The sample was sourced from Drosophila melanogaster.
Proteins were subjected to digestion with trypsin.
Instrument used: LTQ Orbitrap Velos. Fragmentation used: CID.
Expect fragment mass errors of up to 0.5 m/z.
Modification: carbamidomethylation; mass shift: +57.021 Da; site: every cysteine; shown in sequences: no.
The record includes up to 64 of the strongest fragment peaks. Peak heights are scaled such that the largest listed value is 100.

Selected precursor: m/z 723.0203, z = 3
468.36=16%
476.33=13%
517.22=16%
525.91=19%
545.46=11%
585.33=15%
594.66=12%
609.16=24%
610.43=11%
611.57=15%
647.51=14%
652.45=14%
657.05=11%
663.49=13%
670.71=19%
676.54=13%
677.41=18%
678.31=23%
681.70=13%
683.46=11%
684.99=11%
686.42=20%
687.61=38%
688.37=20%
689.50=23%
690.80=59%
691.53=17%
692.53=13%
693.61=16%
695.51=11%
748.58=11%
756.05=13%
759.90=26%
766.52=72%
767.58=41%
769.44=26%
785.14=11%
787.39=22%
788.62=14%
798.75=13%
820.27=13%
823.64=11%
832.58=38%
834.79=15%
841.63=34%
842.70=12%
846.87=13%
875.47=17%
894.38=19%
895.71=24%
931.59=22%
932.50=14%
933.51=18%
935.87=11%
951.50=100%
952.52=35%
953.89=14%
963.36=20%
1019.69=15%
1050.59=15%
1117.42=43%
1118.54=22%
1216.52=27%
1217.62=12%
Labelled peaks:
y10^2	476.33
y11^2	525.91
y13^2	647.51
y6	652.45
y14^2	690.80
y8	766.52
y8 M+1	767.58
b7-H2O	769.44
b7	787.39
y17-H2O^2	832.58
y17^2	841.63
b17^2	875.47
y9	894.38
y10	951.50
y10 M+1	952.52
y20^2	1019.69
y11	1050.59
b10	1117.42
b10 M+1	1118.54
b11	1216.52
b11 M+1	1217.62
What it could be:
1. ELGWSDVSGWVGQGGAYLGTK	high
Modified residues: none
Formula: C98H143N25O31
Calculated monoisotopic mass: 2166.0382 Da
Precursor mass error: +0.4 ppm
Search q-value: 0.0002
Neutral mass: 2166.039 Da
Order taken from the database: L2-W4, S5-V7, G9-W10, A16-Y17, L18-K21